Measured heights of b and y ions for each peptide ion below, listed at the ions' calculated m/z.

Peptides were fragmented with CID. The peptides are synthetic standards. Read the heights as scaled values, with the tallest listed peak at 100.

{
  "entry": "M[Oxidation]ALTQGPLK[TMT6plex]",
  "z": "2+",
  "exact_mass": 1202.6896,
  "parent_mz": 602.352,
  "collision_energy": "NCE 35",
  "mz_values": [219.080,332.164,376.276,386.250,433.212,436.774,489.360,493.316,528.834,561.270,586.413,618.292,643.434,715.344,771.493,828.428,872.540,985.624],
  "intensity_values": [11,27,44,5,17,9,7,18,8,40,57,19,100,2,37,10,52,5],
  "ann": ["b2","b3","y1","y5²⁺","b4","y6²⁺","y2","y7²⁺","y8²⁺","b5","y3","b6","y4","b7","y5","b8","y6","y7"]
}

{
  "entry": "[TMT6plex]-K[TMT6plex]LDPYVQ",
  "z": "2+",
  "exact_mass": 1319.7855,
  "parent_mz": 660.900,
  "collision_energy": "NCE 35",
  "mz_values": [246.145,409.208,456.800,506.261,538.331,587.865,621.288,700.512,815.539,1075.655,1174.724],
  "intensity_values": [5,10,2,30,36,100,3,3,57,5,5],
  "ann": ["y2","y3","b4²⁺","y4","b5²⁺","b6²⁺","y5","b2","b3","b5","b6"]
}

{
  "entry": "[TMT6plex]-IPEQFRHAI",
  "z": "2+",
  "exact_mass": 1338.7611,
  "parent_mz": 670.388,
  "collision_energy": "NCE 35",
  "mz_values": [340.198,343.254,496.299,499.264,500.793,569.350,604.841,643.367,697.408,771.426,844.477,900.469,997.521,1000.578],
  "intensity_values": [3,35,1,3,12,14,19,2,3,10,2,1,100,5],
  "ann": ["y3","b1","y4","y8²⁺","b6²⁺","b3","b8²⁺","y5","b4","y6","b5","y7","y8","b6"]
}

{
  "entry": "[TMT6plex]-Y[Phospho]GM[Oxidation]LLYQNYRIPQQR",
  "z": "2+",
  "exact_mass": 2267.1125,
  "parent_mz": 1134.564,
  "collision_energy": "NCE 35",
  "mz_values": [473.200,528.289,530.221,601.823,641.373,677.257,790.341,796.439,797.474,814.381,870.923,898.467,903.425,919.449,960.537,983.478,1047.508,1066.488,1074.580,1194.547,1202.639,1308.590,1365.702,1471.653,1478.786,1591.870,1627.754,1738.906,1740.838,1795.927],
  "intensity_values": [7,100,6,2,20,4,11,1,10,2,5,19,18,2,15,4,27,29,16,5,11,5,17,9,7,3,7,2,43,4],
  "ann": ["b1","y4","b2","y9²⁺","y5","b3","b4","y12²⁺","y6","b10²⁺","b11²⁺","y14²⁺","b5","b12²⁺","y7","b13²⁺","b14²⁺","b6","y8","b7","y9","b8","y10","b9","y11","y12","b10","y13","b11","y14"]
}

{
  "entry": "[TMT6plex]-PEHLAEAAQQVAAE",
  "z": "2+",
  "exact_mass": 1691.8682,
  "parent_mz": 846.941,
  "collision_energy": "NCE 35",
  "mz_values": [389.203,456.266,489.266,517.262,524.785,588.814,593.324,652.843,683.833,702.378,706.409,716.357,737.896,773.415,777.446,787.394,906.488,977.525,987.474,1048.562,1176.621,1304.680],
  "intensity_values": [2,2,6,2,8,24,4,99,3,100,6,31,88,44,7,2,8,8,1,11,10,3],
  "ann": ["y4","b2","b7²⁺","y5","b8²⁺","b9²⁺","b3","b10²⁺","y13²⁺","b11²⁺","b4","y7","b12²⁺","b13²⁺","b5","y8","b6","b7","y10","b8","b9","b10"]
}

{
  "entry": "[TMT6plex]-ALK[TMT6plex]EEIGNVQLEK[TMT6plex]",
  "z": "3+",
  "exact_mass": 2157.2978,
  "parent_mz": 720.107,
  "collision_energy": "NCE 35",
  "mz_values": [301.207,373.734,376.276,386.278,414.291,450.800,505.318,515.321,571.863,600.374,618.402,657.395,706.929,746.461,770.959,771.549,827.501,845.529,873.014,892.022,900.592,929.556,959.572,1016.594,1029.635,1129.678,1142.719,1199.740,1258.720,1313.783,1387.763,1412.851],
  "intensity_values": [4,1,27,7,3,21,39,72,38,29,51,86,100,46,61,42,35,18,6,35,7,12,7,25,5,11,6,3,4,4,1,4],
  "ann": ["b1","y4²⁺","y1","b3²⁺","b2","b4²⁺","y2","b5²⁺","b6²⁺","b7²⁺","y3","b8²⁺","b9²⁺","y4","b10²⁺","b3","b11²⁺","y5","y11²⁺","b12²⁺","b4","y12²⁺","y6","y7","b5","y8","b6","b7","y9","b8","y10","b9"]
}

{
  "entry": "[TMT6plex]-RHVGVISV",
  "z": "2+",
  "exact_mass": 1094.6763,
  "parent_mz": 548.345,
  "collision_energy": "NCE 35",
  "mz_values": [205.118,318.202,340.214,386.271,389.748,417.271,446.290,474.292,489.806,523.330,622.399,679.420,710.420,778.489,891.573],
  "intensity_values": [3,2,13,8,50,2,100,5,62,7,5,3,8,17,8],
  "ann": ["y2","y3","b4²⁺","b1","b5²⁺","y4","b6²⁺","y5","b7²⁺","b2","b3","b4","y7","b5","b6"]
}

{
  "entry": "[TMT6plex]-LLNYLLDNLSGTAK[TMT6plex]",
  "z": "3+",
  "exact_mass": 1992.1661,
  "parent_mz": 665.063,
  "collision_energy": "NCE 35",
  "mz_values": [343.254,376.276,403.253,447.313,456.338,460.274,517.788,548.361,570.381,574.330,605.382,630.872,692.414,712.403,733.445,805.498,846.529,919.541,959.613,1034.568,1074.640,1188.683,1301.767],
  "intensity_values": [8,100,3,54,8,3,3,25,5,20,49,10,62,2,10,5,18,2,11,2,5,8,2],
  "ann": ["b1","y1","y6²⁺","y2","b2","y7²⁺","y8²⁺","y3","b3","y9²⁺","y4","y10²⁺","y5","y11²⁺","b4","y6","b5","y7","b6","y8","b7","b8","b9"]
}

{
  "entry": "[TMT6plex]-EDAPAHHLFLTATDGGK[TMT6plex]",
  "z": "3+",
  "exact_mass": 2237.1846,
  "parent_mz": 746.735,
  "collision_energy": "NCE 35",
  "mz_values": [359.213,376.276,425.716,433.297,474.240,490.319,494.246,545.277,550.788,569.819,605.346,624.322,626.361,642.330,680.864,694.890,706.393,713.367,731.388,763.420,766.907,777.430,817.430,847.465,850.426,874.944,878.478,882.983,903.455,931.965,940.497,987.485,991.562,1100.569,1138.631,1247.637,1251.715,1388.774],
  "intensity_values": [3,11,5,8,24,52,65,8,96,2,33,100,5,4,96,11,63,16,21,3,23,40,19,4,35,78,53,9,18,14,4,4,22,4,27,1,8,1],
  "ann": ["b1","y1","b6²⁺","y2","b2","y3","b7²⁺","b3","b8²⁺","y9²⁺","y4","b9²⁺","y10²⁺","b4","b10²⁺","y11²⁺","y5","b5","b11²⁺","y12²⁺","b12²⁺","y6","b13²⁺","y14²⁺","b6","b14²⁺","y7","y15²⁺","b15²⁺","b16²⁺","y16²⁺","b7","y8","b8","y9","b9","y10","y11"]
}

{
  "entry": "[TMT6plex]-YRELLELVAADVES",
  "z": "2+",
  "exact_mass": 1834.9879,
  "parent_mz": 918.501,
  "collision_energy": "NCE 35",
  "mz_values": [573.840,623.374,658.892,678.377,694.411,722.388,751.924,791.461,801.459,803.415,865.980,1033.588,1146.672,1245.740,1316.778,1387.815,1502.842,1601.910],
  "intensity_values": [8,10,15,2,13,1,100,2,24,2,40,6,5,8,4,3,3,1],
  "ann": ["b7²⁺","b8²⁺","b9²⁺","b3","b10²⁺","y13²⁺","b11²⁺","b4","b12²⁺","y8","b13²⁺","b6","b7","b8","b9","b10","b11","b12"]
}

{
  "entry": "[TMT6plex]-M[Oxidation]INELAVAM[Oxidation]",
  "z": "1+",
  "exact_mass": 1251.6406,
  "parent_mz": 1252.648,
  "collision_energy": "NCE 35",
  "mz_values": [604.333,733.375,846.459,917.496,1016.565,1087.602],
  "intensity_values": [7,10,25,57,100,66],
  "ann": ["b3","b4","b5","b6","b7","b8"]
}